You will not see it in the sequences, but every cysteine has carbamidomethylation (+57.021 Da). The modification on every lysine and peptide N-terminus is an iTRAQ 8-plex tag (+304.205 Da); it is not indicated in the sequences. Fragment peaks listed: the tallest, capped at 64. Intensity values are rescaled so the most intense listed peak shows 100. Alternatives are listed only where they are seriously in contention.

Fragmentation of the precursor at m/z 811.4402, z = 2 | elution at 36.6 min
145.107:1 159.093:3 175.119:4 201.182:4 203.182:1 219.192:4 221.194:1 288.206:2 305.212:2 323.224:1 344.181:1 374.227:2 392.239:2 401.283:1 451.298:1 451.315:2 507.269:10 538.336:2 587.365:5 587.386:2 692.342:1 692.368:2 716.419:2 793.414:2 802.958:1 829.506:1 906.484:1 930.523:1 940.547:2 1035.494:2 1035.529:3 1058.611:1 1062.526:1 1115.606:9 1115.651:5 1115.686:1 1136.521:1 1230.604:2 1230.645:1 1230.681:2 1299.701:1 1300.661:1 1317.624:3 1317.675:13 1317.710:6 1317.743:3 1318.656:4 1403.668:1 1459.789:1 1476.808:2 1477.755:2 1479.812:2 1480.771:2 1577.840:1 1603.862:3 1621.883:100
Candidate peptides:
1) SDGQTIEWLLR: 99%
Formula: C65[13C]7H116N19[15N]O22
Monoisotopic mass: 1620.8778 Da
Error: -7.4 ppm
Intensity explained: 70%
Neutral mass: 1620.866 Da
Stretches of unproven order: none
Interpreted peaks: y1 = 175.12, y2 = 288.21, y3 = 401.28, y4 = 587.37, y5 = 716.42, y6 = 829.51, y7 = 930.52, y8 = 1058.61, y9 = 1115.61, y10 = 1230.65, b1 = 392.24, b2 = 507.27, b4 = 692.34, b5 = 793.41, b6 = 906.48, b7 = 1035.53, b9-NH3 = 1317.68, parent = 1621.88, internal-TIE = 344.18, immonium W = 159.09, tag ion = 305.21

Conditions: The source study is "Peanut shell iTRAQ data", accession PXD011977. Sample: Arachis hypogaea. Recorded for this sample: run type: fraction series; material: shell; extract: high-pH reversed-phase peptide fraction; itraq channels: mixed treatment conditions. Digested with trypsin. Instrument = TripleTOF 5600.